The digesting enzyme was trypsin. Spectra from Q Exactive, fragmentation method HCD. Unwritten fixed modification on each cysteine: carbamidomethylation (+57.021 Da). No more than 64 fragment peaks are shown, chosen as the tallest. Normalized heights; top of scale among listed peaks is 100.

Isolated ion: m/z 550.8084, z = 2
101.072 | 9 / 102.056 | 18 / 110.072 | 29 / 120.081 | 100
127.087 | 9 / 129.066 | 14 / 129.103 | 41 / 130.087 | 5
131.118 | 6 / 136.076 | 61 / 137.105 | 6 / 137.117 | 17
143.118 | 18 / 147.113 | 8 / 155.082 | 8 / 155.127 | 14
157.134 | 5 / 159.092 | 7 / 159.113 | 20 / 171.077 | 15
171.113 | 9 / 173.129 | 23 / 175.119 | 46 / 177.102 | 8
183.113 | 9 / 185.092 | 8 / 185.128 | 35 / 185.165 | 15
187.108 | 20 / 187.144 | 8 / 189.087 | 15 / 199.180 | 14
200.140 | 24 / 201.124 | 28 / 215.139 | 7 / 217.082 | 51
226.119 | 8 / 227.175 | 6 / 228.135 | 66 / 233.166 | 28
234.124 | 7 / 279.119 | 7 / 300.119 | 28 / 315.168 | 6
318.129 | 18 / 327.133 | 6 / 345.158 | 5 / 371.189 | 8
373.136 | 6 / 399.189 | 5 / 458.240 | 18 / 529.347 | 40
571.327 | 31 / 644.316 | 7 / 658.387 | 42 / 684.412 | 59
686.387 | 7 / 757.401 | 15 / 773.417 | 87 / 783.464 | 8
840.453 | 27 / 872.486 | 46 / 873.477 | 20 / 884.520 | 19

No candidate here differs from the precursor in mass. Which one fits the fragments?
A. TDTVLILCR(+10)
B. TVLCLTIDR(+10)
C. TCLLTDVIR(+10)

A
Compare the matched b and y ions: 8 for A, 2 for B and 1 for C.

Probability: 99%
Assigned peaks: 185.13: y1, 189.09: a2, 217.08: b2, 300.12: b3-H2O, 318.13: b3, 345.16: y2, 399.19: b4-H2O, 458.24: y3, 571.33: y4, 684.41: y5, 884.52: y7